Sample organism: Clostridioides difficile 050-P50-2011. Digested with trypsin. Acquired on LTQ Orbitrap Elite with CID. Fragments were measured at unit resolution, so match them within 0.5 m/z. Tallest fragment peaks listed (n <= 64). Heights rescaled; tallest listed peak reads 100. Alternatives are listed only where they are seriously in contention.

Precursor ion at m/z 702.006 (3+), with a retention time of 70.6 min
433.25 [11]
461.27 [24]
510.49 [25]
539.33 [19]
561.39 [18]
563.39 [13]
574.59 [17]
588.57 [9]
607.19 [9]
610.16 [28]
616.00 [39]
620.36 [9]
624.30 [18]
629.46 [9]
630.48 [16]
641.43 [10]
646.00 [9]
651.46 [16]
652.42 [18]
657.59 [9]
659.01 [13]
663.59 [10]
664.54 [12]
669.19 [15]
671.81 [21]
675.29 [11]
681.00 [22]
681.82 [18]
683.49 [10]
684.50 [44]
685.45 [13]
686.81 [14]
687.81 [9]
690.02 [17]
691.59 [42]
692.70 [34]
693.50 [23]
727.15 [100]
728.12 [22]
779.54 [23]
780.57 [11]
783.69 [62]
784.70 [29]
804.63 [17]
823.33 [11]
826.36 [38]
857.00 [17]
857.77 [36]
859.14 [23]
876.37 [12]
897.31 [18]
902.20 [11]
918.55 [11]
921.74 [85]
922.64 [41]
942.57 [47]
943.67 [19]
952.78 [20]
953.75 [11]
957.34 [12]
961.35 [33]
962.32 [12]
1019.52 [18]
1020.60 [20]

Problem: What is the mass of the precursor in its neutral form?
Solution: By the relation M = (m/z − 1.00728) × 3, M is 2102.996 Da.

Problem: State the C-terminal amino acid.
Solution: Arginine, symbol R.

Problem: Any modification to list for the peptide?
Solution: Yes, it is modified: oxidation on M2.

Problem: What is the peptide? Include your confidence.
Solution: DM[+15.9949]EFIAYAKPDFVTIDGR (prob. 0.99)

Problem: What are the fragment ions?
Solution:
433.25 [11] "none"
461.27 [24] "none"
510.49 [25] "y9++"
539.33 [19] "b4"
561.39 [18] "y5"
563.39 [13] "none"
574.59 [17] "y10++"
588.57 [9] "none"
607.19 [9] "none"
610.16 [28] "y11++"
616.00 [39] "none"
620.36 [9] "none"
624.30 [18] "none"
629.46 [9] "none"
630.48 [16] "none"
641.43 [10] "none"
646.00 [9] "none"
651.46 [16] "none"
652.42 [18] "none"
657.59 [9] "none"
659.01 [13] "none"
663.59 [10] "none"
664.54 [12] "none"
669.19 [15] "none"
671.81 [21] "none"
675.29 [11] "none"
681.00 [22] "none"
681.82 [18] "none"
683.49 [10] "none"
684.50 [44] "none"
685.45 [13] "none"
686.81 [14] "none"
687.81 [9] "none"
690.02 [17] "none"
691.59 [42] "y12++"
692.70 [34] "none"
693.50 [23] "none"
727.15 [100] "y13++"
728.12 [22] "none"
779.54 [23] "none"
780.57 [11] "none"
783.69 [62] "y14++"
784.70 [29] "none"
804.63 [17] "none"
823.33 [11] "none"
826.36 [38] "none"
857.00 [17] "y15++"
857.77 [36] "none"
859.14 [23] "none"
876.37 [12] "none"
897.31 [18] "none"
902.20 [11] "none"
918.55 [11] "none"
921.74 [85] "y16++"
922.64 [41] "none"
942.57 [47] "none"
943.67 [19] "none"
952.78 [20] "none"
953.75 [11] "none"
957.34 [12] "b8"
961.35 [33] "none"
962.32 [12] "none"
1019.52 [18] "y9"
1020.60 [20] "none"

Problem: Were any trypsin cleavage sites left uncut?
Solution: Missed sites: 0.

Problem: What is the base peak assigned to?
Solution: m/z 727.15 is assigned as y13++, that is, the last 13 residues (AYAKPDFVTIDGR), charge 2+.

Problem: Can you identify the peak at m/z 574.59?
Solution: The peak at m/z 574.59 comes from y10++, that is, the last 10 residues (KPDFVTIDGR), charge 2+.

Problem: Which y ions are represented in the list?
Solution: y5, y9, y10, y11, y12, y13, y14, y15 and y16.